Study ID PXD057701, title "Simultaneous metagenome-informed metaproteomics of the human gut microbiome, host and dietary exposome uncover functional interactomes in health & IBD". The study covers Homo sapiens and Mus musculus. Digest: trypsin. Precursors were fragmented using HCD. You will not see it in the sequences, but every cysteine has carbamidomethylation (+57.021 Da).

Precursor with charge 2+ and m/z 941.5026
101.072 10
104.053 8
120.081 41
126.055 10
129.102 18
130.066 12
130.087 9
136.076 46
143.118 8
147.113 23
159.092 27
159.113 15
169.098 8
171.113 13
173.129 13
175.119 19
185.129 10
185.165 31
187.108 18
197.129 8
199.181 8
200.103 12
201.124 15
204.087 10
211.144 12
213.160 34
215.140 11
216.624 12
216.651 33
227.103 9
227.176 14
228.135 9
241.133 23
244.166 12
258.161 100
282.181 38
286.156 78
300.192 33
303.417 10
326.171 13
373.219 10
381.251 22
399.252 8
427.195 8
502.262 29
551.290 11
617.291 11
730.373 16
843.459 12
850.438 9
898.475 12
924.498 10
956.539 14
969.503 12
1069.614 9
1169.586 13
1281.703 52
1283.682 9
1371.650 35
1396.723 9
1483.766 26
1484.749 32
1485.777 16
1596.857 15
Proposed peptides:
1. LVSVLNSAEASFLSSMVK, 90%
Monoisotopic mass: 1880.9918 Da; Backbone bonds with an ion: 8 of 17; Taxon: Mus musculus; Neutral mass: 1880.991 Da; Order taken from the database: L1-V2, L5-S7, A8-E9, S11-L13, S14-V17
Assignments:
104.053 imm M
120.081 imm F
129.102 y1-H2O
130.087 y1-NH3
147.113 y1
185.165 a2
213.160 b2
282.181 b3-H2O
300.192 b3
381.251 b4-H2O
551.290 y5
898.475 y8
969.503 y9
1169.586 y11
1483.766 y14